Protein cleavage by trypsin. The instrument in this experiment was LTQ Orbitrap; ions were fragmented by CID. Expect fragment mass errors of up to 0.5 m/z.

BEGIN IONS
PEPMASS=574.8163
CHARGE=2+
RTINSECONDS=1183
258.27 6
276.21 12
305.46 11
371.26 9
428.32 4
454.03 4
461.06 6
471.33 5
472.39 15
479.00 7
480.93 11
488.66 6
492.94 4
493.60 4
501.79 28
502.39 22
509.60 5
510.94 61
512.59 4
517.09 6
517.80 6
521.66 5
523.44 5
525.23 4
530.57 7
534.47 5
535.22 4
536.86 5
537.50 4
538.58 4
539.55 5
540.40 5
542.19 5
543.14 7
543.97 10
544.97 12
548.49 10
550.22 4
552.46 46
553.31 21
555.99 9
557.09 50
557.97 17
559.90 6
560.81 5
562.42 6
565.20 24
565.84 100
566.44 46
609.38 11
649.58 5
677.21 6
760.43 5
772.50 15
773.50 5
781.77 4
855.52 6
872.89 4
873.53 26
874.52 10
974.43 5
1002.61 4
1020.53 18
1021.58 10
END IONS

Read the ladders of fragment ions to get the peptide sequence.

The neutral mass is 1147.618 Da for the 2+ precursor at m/z 574.8163.

Reading the y ions from the C-terminus, with water plus a proton (19.018) as the start:
y 371.26: +352.24 = unidentified residues
y 472.39: +101.13 = T
y 609.38: +136.99 = H
y 772.50: +163.12 = Y
y 873.53: +101.03 = T
y 1020.53: +147.00 = F
Last y -> MH+ (whole peptide): 128.10 = K/Q

So far the sequence reads (K/Q)FTYHT<gap 352.24>, with masses in place of the unread parts.

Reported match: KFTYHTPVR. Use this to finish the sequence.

PVR weighs 352.222, for the gap of 352.24.
The peptide's calculated mass is 1147.614 Da.

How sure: 0.99
Peak assignments:
371.26 y3
472.39 y4
609.38 y5
305.46 y5++
772.50 y6
873.53 y7
1020.53 y8
510.94 y8++
276.21 b2
855.52 y7-H2O
1002.61 y8-H2O
501.79 y8-H2O++
258.27 b2-H2O
760.43 b6-H2O
565.84 prec-H2O++
773.50 y6 iso1
874.52 y7 iso1
1021.58 y8 iso1